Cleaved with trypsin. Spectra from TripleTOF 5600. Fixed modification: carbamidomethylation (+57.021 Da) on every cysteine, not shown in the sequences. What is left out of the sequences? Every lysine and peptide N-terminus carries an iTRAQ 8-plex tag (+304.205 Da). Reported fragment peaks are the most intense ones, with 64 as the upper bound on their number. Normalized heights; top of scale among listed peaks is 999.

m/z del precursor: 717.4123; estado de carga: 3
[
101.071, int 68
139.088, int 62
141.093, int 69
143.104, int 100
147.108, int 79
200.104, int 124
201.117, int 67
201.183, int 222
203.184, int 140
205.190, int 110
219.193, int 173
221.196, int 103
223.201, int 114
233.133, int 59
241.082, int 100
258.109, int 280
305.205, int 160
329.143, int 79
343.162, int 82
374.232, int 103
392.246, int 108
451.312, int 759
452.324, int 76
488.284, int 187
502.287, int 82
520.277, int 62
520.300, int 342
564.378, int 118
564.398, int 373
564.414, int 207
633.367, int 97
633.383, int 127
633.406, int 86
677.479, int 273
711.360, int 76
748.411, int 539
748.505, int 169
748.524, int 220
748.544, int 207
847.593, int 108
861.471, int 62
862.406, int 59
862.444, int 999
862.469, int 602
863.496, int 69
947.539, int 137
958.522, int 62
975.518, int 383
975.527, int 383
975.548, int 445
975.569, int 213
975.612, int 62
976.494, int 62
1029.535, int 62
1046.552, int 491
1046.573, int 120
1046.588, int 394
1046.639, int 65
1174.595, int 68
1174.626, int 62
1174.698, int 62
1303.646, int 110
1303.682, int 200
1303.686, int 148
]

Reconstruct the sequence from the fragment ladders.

The 3+ precursor at m/z 717.4123 corresponds to a neutral mass of 2149.215 Da.

Take water plus a proton (19.018) as the start and read the y series from the C-terminus:
y1 451.312: +432.294 = K(+304.21)
y2 564.398: +113.086 = L/I
y3 677.479: +113.081 = L/I
y4 748.524: +71.045 = A
y5 847.593: +99.069 = V
Whole peptide (MH+) minus the last y ion: 1302.63 = a stretch of undetermined residues

Take a proton (1.007) as the start and read the b series from the N-terminus:
b1 392.246: +391.239 = S with the terminal +304.21
b2 520.300: +128.054 = Q
b3 633.383: +113.083 = L/I
b4 748.411: +115.028 = D
b5 862.469: +114.058 = N
b6 975.548: +113.079 = L/I
b7 1046.573: +71.025 = A
b8 1174.626: +128.053 = Q
b9 1303.682: +129.056 = E

Record: peptide SQLDNLAQEVALLK, matched; mass 2149.257 Da, calculated. These steps cannot tell L from I.

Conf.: probable, 90%
Fragment matches:
* 451.312 = y1
* 564.398 = y2
* 677.479 = y3
* 748.524 = y4
* 847.593 = y5
* 392.246 = b1
* 520.300 = b2
* 633.383 = b3
* 748.411 = b4
* 862.469 = b5
* 975.548 = b6
* 1046.573 = b7
* 1174.626 = b8
* 1303.682 = b9
* 502.287 = b2-H2O
* 958.522 = b6-NH3
* 1029.535 = b7-NH3
* 947.539 = a6
* 329.143 = int AQE
* 343.162 = int LDN
* 101.071 = immonium Q